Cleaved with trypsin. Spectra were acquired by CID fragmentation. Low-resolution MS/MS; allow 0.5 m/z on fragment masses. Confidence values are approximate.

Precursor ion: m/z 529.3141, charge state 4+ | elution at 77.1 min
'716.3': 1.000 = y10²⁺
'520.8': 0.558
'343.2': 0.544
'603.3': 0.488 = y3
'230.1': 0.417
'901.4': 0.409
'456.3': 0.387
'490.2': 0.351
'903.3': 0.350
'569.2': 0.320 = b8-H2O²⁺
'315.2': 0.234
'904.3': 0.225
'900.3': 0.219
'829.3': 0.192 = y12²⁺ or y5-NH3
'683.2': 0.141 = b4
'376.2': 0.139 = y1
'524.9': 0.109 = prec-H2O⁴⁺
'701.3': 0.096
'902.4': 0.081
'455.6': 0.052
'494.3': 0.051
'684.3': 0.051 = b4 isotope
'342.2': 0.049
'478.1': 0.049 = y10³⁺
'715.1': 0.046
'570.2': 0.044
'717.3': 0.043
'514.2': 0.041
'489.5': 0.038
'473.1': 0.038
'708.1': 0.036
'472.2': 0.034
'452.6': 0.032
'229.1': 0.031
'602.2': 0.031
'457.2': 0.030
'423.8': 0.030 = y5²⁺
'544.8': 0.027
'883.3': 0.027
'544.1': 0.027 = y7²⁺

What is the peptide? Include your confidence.
(+229.16)-NILLTNEQLENARK(+229.16)
Confidence: very strong
Also possible: none

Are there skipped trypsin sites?
missed=1; after R13.